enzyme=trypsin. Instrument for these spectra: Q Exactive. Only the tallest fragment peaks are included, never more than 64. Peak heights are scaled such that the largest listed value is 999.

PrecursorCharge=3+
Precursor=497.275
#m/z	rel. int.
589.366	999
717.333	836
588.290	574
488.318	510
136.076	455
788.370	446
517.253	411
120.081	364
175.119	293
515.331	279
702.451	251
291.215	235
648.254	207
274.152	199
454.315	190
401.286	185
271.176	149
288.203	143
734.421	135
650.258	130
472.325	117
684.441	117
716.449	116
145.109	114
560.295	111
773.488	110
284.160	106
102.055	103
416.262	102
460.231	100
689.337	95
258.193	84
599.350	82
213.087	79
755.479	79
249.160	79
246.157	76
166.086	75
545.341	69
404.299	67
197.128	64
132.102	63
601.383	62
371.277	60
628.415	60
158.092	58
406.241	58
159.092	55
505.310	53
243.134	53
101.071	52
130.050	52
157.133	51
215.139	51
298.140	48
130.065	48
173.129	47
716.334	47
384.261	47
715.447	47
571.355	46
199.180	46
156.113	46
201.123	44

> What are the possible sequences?
[iTRAQ4plex]-EWGAEALTSLIR
Conf.: 0.99

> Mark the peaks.
175.12 -> y1 | 288.20 -> y2 | 401.29 -> y3 | 488.32 -> y4 | 589.37 -> y5 | 702.45 -> y6 | 773.49 -> y7 | 274.15 -> b1 | 460.23 -> b2 | 517.25 -> b3 | 588.29 -> b4 | 717.33 -> b5 | 788.37 -> b6 | 158.09 -> y1-NH3 | 271.18 -> y2-NH3 | 384.26 -> y3-NH3 | 571.36 -> y5-H2O | 684.44 -> y6-H2O | 755.48 -> y7-H2O | 246.16 -> a1 | 560.30 -> a4 | 689.34 -> a5 | 173.13 -> int. SL-CO | 197.13 -> int. LT-H2O | 201.12 -> int. SL | 215.14 -> int. LT | 102.06 -> immonium E | 159.09 -> immonium W | 145.11 -> cleaved tag

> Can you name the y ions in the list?
y1, y2, y3, y4, y5, y6 and y7.

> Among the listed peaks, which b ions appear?
b1, b2, b3, b4, b5 and b6.

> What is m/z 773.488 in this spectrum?
The peak at m/z 773.488 is assigned to y7, which represents the last 7 residues (ALTSLIR), charge 1+.